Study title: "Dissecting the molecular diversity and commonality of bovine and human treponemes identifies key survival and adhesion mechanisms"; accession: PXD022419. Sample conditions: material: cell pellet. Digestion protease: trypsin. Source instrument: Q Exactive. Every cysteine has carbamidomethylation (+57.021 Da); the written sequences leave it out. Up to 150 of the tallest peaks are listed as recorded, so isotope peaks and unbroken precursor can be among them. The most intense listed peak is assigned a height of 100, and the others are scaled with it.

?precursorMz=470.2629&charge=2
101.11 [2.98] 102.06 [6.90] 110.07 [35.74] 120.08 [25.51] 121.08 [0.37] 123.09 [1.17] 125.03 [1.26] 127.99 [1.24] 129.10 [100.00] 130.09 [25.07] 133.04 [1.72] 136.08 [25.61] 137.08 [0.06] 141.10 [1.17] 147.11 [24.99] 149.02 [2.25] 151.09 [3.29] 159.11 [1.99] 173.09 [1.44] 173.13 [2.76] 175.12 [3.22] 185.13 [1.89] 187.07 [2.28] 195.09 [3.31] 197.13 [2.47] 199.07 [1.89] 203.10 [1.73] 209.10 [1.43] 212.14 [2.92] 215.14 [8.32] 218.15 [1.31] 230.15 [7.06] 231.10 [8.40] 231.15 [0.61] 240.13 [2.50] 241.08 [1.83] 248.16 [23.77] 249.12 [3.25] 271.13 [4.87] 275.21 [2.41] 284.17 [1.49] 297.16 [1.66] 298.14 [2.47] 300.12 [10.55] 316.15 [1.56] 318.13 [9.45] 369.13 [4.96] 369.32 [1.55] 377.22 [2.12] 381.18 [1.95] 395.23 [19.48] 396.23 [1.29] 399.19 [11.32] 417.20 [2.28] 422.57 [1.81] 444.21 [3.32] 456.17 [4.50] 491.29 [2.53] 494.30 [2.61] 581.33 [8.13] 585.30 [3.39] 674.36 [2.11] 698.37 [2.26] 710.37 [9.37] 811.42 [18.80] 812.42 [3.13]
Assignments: [(129.10, "y1-H2O"), (120.08, "imm(F)"), (130.09, "y1-NH3"), (147.11, "y1"), (248.16, "y2"), (395.23, "y3"), (811.42, "y7"), (300.12, "internal TES-H2O"), (318.13, "internal TES"), (710.37, "y6"), (581.33, "y5"), (230.15, "b2"), (102.06, "imm(E)"), (101.11, "a1"), (212.14, "b2-H2O"), (494.30, "y4"), (298.14, "internal ESV-H2O"), (417.20, "internal TESV"), (377.22, "y3-H2O"), (674.36, "b6-H2O"), (316.15, "internal ESV"), (396.23, "y3 13C"), (231.15, "b2 13C"), (121.08, "imm(F) 13C")]
Hits:
1. KTESVFTK - 99%
PTMs: none
Elemental formula: C42H70N10O14
Calculated monoisotopic mass: 938.5073 Da
Error: +4.2 ppm
Explained intensity: 64%
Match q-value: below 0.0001
Protein: Ig-like domain-containing protein (HMPREF9195_00510, A0AA87TFS6)
Residues: 806-813
Stretches of unproven order: none